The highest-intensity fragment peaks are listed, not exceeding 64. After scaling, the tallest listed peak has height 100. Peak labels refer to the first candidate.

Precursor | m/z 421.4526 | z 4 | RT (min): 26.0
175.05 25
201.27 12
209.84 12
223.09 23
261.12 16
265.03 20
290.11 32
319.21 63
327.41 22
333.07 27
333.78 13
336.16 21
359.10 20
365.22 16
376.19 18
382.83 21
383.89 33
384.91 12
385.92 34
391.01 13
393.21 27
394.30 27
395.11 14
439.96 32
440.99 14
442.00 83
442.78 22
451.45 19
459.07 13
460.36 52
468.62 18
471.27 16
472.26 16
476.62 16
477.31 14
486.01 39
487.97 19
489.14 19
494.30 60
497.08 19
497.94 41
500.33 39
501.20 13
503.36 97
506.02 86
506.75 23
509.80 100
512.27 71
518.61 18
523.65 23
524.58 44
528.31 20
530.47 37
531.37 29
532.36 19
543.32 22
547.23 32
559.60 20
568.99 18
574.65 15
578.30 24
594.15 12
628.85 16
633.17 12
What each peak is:
  175.05 y1 +R
  290.11 y2 +D
  547.23 y4 +QE
  460.36 y7(2+) +MLQ
  382.83 b7(2+)
  568.99 b10(2+) +MLQ
Proposed peptides: {"AVDMALYMLQQEDR": 0.90}
Mods: none; From protein: Lysophosphatidic acid phosphatase type 6 (Acp6, F6Q1U6); Taxon: Rattus norvegicus

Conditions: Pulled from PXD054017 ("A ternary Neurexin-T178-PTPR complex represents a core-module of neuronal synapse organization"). Organisms in this study: Mus musculus and Rattus norvegicus. Conditions of this sample: material: brain membrane fraction; treatment: affinity purification with anti-XKR6; method: Orbitrap Elite, CID top10. The protein sample was treated with trypsin for digestion. The fragment scans are low resolution (about ±0.5 m/z).